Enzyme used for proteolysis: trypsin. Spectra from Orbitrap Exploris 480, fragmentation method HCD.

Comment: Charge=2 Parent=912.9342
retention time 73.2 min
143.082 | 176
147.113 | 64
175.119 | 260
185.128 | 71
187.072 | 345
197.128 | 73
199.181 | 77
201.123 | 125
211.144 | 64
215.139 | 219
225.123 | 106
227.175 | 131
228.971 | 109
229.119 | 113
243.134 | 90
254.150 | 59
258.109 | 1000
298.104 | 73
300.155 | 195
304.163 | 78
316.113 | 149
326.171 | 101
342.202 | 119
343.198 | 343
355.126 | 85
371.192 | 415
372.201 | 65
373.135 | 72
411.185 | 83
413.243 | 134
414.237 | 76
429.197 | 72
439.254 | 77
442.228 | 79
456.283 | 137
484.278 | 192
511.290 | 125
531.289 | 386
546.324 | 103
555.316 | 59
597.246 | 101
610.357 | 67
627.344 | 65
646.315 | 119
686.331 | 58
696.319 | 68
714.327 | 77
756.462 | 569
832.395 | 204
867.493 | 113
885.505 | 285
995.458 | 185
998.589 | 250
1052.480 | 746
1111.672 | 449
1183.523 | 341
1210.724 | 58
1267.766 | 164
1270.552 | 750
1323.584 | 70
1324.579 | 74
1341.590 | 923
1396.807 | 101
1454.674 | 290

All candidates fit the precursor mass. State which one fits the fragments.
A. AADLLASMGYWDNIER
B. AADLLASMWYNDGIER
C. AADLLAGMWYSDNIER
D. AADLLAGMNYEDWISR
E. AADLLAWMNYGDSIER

Which one? A, AADLLASMGYWDNIER. Matched b and y ion counts: 16 for A, 12 for B, 12 for C, 9 for D and 10 for E.

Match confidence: 0.99
Identified fragments: 143.082 [b2], 175.119 [y1], 185.128 [LA internal], 187.072 [AD internal], 199.181 [LL-CO internal], 201.123 [DL-CO internal], 215.139 [IE-CO internal], 225.123 [IE-H2O internal], 227.175 [LL internal], 229.119 [DL internal], 243.134 [IE internal], 258.109 [b3], 300.155 [ADL internal], 304.163 [y2], 342.202 [DLL internal], 343.198 [a4], 371.192 [b4], 413.243 [ADLL internal], 456.283 [a5], 484.278 [b5], 531.289 [y4], 555.316 [b6], 646.315 [y5], 832.395 [y6], 995.458 [y7], 1052.480 [y8], 1183.523 [y9], 1270.552 [y10], 1323.584 [y11-H2O], 1324.579 [y11-H2O 13C], 1341.590 [y11], 1454.674 [y12]